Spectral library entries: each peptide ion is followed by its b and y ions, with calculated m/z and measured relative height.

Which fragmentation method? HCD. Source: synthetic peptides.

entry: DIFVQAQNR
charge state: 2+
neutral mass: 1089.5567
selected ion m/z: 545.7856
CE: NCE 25
[175.119] 3 y1
[229.118] 40 b2
[289.162] 7 y2
[308.662] 7 y5²⁺
[358.196] 6 y6²⁺
[376.187] 58 b3
[417.220] 13 y3
[431.730] 46 y7²⁺
[475.255] 15 b4
[488.258] 43 y4
[603.314] 3 b5
[616.316] 100 y5
[674.351] 3 b6
[715.385] 51 y6
[802.409] 1 b7
[862.453] 51 y7

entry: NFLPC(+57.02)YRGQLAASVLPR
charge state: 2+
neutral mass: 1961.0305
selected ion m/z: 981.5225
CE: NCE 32
[175.119] 34 y1
[262.119] 100 b2
[272.172] 73 y2
[375.203] 66 b3
[385.256] 12 y3
[713.430] 12 y7
[794.425] 18 y14²⁺
[1011.595] 50 y10
[1136.531] 14 b9

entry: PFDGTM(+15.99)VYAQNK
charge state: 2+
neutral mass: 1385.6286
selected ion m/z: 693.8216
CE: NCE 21
[147.113] 34 y1
[245.128] 58 b2
[261.156] 35 y2
[360.155] 54 b3
[460.251] 41 y4
[623.315] 84 y5
[764.328] 48 b7
[869.419] 52 y7
[927.392] 42 b8
[1142.515] 100 y10

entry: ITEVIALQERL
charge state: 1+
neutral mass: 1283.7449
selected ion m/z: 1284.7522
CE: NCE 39
[215.139] 15 b2
[288.203] 14 y2
[344.182] 40 b3
[443.250] 55 b4
[627.371] 14 b6
[941.578] 14 y8
[1171.668] 100 y10

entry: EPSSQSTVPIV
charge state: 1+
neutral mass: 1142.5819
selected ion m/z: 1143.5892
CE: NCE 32
[227.103] 12 b2
[231.170] 13 y2
[314.135] 11 b3
[328.223] 100 y3
[401.167] 14 b4
[427.292] 22 y4
[529.225] 56 b5
[616.257] 25 b6
[717.305] 43 b7
[816.373] 36 b8

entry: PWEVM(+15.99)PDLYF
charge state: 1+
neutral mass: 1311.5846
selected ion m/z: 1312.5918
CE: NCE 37
[166.086] 9 y1
[284.139] 86 b2
[329.150] 5 y2
[413.182] 100 b3
[512.250] 28 b4
[654.313] 2 y5
[659.286] 3 b5

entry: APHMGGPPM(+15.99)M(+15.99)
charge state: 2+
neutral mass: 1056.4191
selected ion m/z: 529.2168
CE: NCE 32
[166.053] 100 y1
[169.097] 5 b2
[306.156] 22 b3
[313.089] 35 y2
[324.650] 42 b7²⁺
[373.176] 44 b8²⁺
[410.141] 49 y3
[437.197] 12 b4
[445.172] 1 y8²⁺
[446.694] 13 b9²⁺
[493.698] 4 y9²⁺
[494.218] 8 b5
[507.194] 26 y4
[551.240] 38 b6
[564.216] 5 y5
[621.237] 3 y6
[648.292] 36 b7
[745.345] 11 b8
[752.278] 3 y7
[889.336] 3 y8
[892.380] 31 b9

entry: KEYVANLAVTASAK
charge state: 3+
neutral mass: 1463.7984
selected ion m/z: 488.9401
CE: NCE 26
[147.113] 4 y1
[218.150] 3 y2
[239.137] 3 y5²⁺
[258.145] 2 b2
[288.671] 8 y6²⁺
[296.160] 4 b5²⁺
[305.182] 8 y3
[324.190] 2 y7²⁺
[353.182] 9 b6²⁺
[376.219] 13 y4
[380.732] 3 y8²⁺
[409.724] 15 b7²⁺
[421.208] 2 b3
[437.753] 1 y9²⁺
[445.243] 5 b8²⁺
[473.272] 1 y10²⁺
[477.267] 66 y5
[494.777] 1 b9²⁺
[520.277] 13 b4
[545.301] 2 b10²⁺
[576.335] 100 y6
[591.314] 15 b5
[624.335] 2 b12²⁺
[647.372] 63 y7
[668.859] 1 y13²⁺
[705.357] 64 b6
[760.456] 7 y8
[818.441] 28 b7
[874.499] 2 y9
[889.478] 13 b8
[988.546] 1 b9